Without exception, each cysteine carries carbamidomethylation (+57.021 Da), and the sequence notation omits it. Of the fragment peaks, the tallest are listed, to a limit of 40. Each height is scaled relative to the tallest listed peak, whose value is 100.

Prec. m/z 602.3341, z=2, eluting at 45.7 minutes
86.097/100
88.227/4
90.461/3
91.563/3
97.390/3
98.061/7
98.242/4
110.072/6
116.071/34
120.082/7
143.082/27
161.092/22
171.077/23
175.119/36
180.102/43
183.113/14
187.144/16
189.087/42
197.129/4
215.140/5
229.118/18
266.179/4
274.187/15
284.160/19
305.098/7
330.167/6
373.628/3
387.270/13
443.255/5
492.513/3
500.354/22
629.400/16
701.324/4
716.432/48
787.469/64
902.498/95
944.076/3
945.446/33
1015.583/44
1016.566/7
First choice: STLDASELLVR
Chance of being right: 0.99
Modifications: none | Intensity explained: 74% | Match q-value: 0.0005 | Taxon: Sordaria macrospora | Order taken from the database: S1-T2
Explained peaks:
imm L/I	86.097
a(2)	161.092
b(2)-H2O	171.077
y(1)	175.119
int. TL-CO	187.144
b(2)	189.087
int. TL-H2O	197.129
int. TL	215.140
int. LD	229.118
y(2)	274.187
b(3)-H2O	284.160
int. TLD	330.167
y(3)	387.270
int. SELL	443.255
y(4)	500.354
y(5)	629.400
y(6)	716.432
y(7)	787.469
y(8)	902.498
y(9)	1015.583

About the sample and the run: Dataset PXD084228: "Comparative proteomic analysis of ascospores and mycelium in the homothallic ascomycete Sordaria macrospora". Species of origin: Sordaria macrospora. The sample: genotype: wild type; medium: SWG medium. Peptides were generated by digestion with trypsin. Fragmentation by HCD; spectra measured on Q Exactive HF.